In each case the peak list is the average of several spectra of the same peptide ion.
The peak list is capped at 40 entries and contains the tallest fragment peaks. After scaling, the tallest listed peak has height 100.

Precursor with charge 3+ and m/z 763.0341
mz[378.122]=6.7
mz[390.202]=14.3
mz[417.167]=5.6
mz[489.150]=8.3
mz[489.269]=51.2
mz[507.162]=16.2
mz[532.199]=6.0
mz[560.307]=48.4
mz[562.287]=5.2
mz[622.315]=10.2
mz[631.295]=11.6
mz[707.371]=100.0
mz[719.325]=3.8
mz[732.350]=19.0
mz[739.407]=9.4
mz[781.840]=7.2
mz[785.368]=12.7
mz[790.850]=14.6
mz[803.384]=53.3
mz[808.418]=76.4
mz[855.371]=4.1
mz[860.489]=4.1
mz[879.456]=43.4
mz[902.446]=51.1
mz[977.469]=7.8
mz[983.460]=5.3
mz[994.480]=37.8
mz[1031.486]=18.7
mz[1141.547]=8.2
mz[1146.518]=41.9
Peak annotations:
m/z 390.202: y3
m/z 489.269: y4
m/z 560.307: y5
m/z 707.371: y6
m/z 808.418: y7
m/z 879.456: y8
m/z 994.480: y9
m/z 1141.547: y10
m/z 631.295: b6
m/z 732.350: b7
m/z 803.384: b8
m/z 902.446: b9
m/z 1031.486: b10
m/z 1146.518: b11
m/z 785.368: b8-18
m/z 378.122: int DFD
m/z 507.162: int EDFD
ID: YPALADTAVEDFDATFAVNTR (99%)
PTMs: none; Chemical formula: C102H151N25O35; Monoisotopic mass: 2286.0804 Da; Intensity explained: 87%; Bonds covered: 13 of 20; Residues the ladder does not order: Y1-D6, N19-R21

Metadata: The sample derives from Zea mays. Fragmentation mode: CID.